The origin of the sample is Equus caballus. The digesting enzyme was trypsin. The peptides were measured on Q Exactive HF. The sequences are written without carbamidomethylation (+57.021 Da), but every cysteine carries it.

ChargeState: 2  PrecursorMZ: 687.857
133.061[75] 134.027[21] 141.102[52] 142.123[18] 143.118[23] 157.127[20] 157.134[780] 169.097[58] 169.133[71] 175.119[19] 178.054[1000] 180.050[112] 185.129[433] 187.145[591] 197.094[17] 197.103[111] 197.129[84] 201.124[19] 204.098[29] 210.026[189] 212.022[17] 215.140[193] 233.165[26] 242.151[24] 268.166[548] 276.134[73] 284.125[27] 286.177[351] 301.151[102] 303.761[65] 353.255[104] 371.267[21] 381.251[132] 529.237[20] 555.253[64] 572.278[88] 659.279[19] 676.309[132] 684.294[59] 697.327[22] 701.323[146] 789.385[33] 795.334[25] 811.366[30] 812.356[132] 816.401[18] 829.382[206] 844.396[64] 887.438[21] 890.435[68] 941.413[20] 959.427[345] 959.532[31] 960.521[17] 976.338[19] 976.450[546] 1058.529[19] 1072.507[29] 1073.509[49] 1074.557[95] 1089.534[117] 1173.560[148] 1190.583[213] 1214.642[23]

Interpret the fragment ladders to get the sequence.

The precursor m/z of 687.857 at charge 2+ translates to a neutral mass of 1373.699 Da.

y ions in order from the C-terminus, measured from water plus a proton (19.018):
y1 133.061: +114.043 = N
y2 204.098: +71.037 = A
y3 301.151: +97.053 = P
y5 572.278: +271.127 = possibly D + R
y6 701.323: +129.045 = E
y7 829.382: +128.059 = Q
y8 976.450: +147.068 = F
y9 1089.534: +113.084 = L/I
y10 1190.583: +101.049 = T
From the last y ion to the whole peptide (MH+): 184.12 = possibly A + L/I

b fragments, read from the N-terminus, starting with one proton (1.007):
b2 185.129: +184.122 = possibly A + L/I
b3 286.177: +101.048 = T
b? 959.532: +673.355 = a gap, left open
b? 1074.557: +115.025 = D
Interval from the last b ion to the full peptide (MH+ less H2O): 282.14 = a gap, left open

Given the precursor mass, the b ion at 959.532 and the y ion at 572.278 break bonds that are 156.10 apart: R

Combined: <184.122>TLFQERDPAN. These steps give only the mass of each gap. L stands for leucine or isoleucine, which have the same mass.

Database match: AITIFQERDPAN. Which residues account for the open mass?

184.122 Da is AI, whose residues add up to 184.121.
Calculated mass 1373.694 Da; observed 1373.699 Da.

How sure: near certain
Interpreted peaks:
y1: 133.061
int(PA-CO): 141.102
a2: 157.134
int(PA): 169.097
b2: 185.129
int(IT-CO): 187.145
int(IT-H2O): 197.129
y2: 204.098
int(IT): 215.140
b3-H2O: 268.166
int(FQ): 276.134
y3-NH3: 284.125
b3: 286.177
y3: 301.151
b4-H2O: 381.251
int(QERD): 529.237
y5-NH3: 555.253
y5: 572.278
y6-NH3: 684.294
y6: 701.323
y7-H2O: 811.366
y7-NH3: 812.356
y7: 829.382
y8-NH3: 959.427
b8: 959.532
y8: 976.450
y9-NH3: 1072.507
b9: 1074.557
y9: 1089.534
y10-NH3: 1173.560
y10: 1190.583